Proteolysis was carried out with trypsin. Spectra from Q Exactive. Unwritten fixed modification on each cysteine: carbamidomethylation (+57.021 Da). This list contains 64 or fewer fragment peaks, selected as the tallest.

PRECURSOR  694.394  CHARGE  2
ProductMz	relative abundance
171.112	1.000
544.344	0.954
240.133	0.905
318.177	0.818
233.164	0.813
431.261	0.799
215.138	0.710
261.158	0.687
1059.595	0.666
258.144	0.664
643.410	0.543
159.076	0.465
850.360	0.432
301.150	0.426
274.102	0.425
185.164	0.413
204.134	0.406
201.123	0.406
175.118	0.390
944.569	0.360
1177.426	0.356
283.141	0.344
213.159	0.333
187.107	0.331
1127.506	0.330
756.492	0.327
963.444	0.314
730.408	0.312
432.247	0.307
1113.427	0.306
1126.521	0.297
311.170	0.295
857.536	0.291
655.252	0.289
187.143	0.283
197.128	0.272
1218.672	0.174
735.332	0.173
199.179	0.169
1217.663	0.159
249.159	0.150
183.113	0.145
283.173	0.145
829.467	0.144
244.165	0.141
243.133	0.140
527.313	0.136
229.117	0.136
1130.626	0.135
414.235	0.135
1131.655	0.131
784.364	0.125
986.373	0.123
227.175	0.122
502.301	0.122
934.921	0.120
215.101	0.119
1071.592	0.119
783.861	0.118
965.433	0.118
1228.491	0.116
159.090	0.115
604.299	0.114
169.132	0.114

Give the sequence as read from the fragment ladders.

The uncharged mass of the precursor at m/z 694.394 (2+) is 1386.773 Da.

Start at 19.018 (water plus a proton) and follow the y series from the C-terminus:
y2 204.134: +185.116 = a gap (could be G + K, in either order)
y3 318.177: +114.043 = N
y4 431.261: +113.084 = L/I
y5 544.344: +113.083 = L/I
y6 643.410: +99.066 = V
y7 756.492: +113.082 = L/I
y8 857.536: +101.044 = T
y9 944.569: +87.033 = S
y10 1059.595: +115.026 = D
y11 1130.626: +71.031 = A
y12 1217.663: +87.037 = S
Last y ion to MH+: 170.12 = a gap (could be A + V, or G + L/I, in either order)

b fragments, read from the N-terminus, starting with one proton (1.007):
b2 171.112: +170.105 = a gap (could be A + V, or G + L/I, in either order)
b3 258.144: +87.032 = S

Combined: <170.105>SADSTLVLLN<185.116>. These steps give only the mass of each gap. L is written for L/I.

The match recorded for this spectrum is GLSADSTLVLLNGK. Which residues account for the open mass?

170.105 = GL (calculated 170.106)
185.116 = GK (calculated 185.116)
The peptide's calculated mass is 1386.772 Da.

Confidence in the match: 0.99
Annotation: 204.134: y_2 +GK, 318.177: y_3 +N, 431.261: y_4 +L, 544.344: y_5 +L, 643.410: y_6 +V, 756.492: y_7 +L, 857.536: y_8 +T, 944.569: y_9 +S, 1059.595: y_10 +D, 1130.626: y_11 +A, 1217.663: y_12 +S, 171.112: b_2 +GL, 258.144: b_3 +S, 187.107: y_2-NH3, 301.150: y_3-NH3, 414.235: y_4-NH3, 527.313: y_5-NH3, 240.133: b_3-H2O, 311.170: b_4-H2O, 159.076: int SA, 183.113: int LS-H2O, 185.164: int LV-CO, 187.143: int TL-CO, 197.128: int TL-H2O, 199.179: int LL-CO, 201.123: int LS, 213.159: int LV, 215.138: int TL, 227.175: int LL, 274.102: int SAD, 1218.672: y_12 isotope